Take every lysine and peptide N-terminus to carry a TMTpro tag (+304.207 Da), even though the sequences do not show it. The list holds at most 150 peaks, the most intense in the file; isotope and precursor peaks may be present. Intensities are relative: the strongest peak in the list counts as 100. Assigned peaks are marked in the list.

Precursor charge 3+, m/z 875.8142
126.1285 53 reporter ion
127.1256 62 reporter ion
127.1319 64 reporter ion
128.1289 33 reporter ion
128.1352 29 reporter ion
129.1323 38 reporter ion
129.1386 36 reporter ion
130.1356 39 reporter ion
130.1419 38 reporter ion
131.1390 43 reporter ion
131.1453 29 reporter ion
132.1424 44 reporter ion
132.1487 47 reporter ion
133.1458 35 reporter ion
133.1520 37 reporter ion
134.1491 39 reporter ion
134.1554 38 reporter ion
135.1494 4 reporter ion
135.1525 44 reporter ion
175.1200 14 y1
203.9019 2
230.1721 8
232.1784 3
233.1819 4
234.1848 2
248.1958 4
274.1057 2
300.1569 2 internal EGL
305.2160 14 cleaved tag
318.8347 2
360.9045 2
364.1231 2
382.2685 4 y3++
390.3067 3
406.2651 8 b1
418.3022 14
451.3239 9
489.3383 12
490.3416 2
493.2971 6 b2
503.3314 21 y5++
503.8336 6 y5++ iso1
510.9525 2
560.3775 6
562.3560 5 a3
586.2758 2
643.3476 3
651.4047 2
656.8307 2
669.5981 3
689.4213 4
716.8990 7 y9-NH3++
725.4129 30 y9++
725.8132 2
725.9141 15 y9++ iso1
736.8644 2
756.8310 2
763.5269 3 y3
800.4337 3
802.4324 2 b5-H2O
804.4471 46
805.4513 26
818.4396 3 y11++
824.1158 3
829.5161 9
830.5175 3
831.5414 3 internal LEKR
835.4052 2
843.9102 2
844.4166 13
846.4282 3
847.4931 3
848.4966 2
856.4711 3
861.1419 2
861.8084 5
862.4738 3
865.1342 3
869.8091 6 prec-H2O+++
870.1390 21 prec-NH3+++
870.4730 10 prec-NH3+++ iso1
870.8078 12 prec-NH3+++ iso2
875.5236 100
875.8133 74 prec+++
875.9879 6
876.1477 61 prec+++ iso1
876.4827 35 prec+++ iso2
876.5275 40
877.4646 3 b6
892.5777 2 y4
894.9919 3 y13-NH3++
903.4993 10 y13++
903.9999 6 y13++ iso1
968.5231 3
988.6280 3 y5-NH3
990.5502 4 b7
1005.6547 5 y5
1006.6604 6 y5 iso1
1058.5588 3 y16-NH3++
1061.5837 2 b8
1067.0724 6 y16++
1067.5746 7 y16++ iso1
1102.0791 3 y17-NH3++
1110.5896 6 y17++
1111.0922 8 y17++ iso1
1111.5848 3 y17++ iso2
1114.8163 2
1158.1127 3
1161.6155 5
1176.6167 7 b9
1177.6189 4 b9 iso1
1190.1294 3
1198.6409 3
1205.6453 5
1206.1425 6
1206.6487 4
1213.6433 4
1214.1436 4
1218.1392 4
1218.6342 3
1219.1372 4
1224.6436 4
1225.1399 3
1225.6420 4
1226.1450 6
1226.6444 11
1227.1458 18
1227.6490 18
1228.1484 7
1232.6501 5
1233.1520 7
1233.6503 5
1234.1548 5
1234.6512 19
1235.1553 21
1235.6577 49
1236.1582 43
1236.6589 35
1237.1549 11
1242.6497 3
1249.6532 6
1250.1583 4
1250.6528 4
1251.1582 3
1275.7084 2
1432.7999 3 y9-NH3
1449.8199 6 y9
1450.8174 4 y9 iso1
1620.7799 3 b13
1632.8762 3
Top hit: TSPTEGLADNTNDLEKRR
Confidence in the match: near certain, 99%
PTMs: only the fixed ones; Calculated monoisotopic mass: 2624.4015 Da; Error: +7.3 ppm; Backbone bonds with an ion: 11 of 17; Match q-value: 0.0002; Stretches of unproven order: P3-E5, N10-D13, K16-R17

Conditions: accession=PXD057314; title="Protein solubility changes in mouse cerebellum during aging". In terms of species, the sample is from Mus musculus. Tissue fractions separated on short gels, in-gel trypsin digestion, TMT 18-plex labelling, pooling, basic pH RP offline fractionation, then nano C18 RP LC-MS/MS (90 min) on Orbitrap Exploris 480 in data-dependent HCD mode. Sample details: run type: fraction series; material: cerebellum; fraction: 54. Proteolytic enzyme: trypsin. Measured on Orbitrap Exploris 480 (HCD).